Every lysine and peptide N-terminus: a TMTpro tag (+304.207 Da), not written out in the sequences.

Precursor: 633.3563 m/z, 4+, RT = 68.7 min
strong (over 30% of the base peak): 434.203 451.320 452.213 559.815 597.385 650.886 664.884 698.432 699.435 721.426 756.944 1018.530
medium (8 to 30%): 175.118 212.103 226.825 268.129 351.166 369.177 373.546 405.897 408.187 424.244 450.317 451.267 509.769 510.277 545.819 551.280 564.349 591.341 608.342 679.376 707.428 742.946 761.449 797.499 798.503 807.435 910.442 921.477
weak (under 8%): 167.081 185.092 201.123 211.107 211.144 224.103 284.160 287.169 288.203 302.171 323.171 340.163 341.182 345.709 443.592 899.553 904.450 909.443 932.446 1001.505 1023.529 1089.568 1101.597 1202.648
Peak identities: y_1 (175.118); y_2 (288.203); y_3 (451.267); y_4 (564.349); y_5 (679.376); y_6 (807.435); y_7 (921.477); y_8 (1018.530); y_8++ (509.769); y_9 (1089.568); y_10 (1202.648); b_6++ (510.277); b_7++ (559.815); b_7+++ (373.546); b_8++ (608.342); b_8+++ (405.897); b_9++ (664.884); b_9+++ (443.592); b_10++ (721.426); b_11++ (756.944); y_7-NH3 (904.450); y_8-NH3 (1001.505); b_7-NH3 (1101.597); internal-PL (211.144); internal-PN (212.103); internal-PNQ (340.163)
Proposed peptide: RRDDTAVPLLAPNQDIYLR (prob. 99%)
Chemical formula: C105[13C]7H185N31[15N]2O33; Error: -1.1 ppm; Matched intensity: 44%; Bonds covered: 13 of 18; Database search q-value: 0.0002; Order taken from the database: R1-A6

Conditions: Enzymatic digestion was performed using trypsin. Instrument = Orbitrap Fusion Lumos.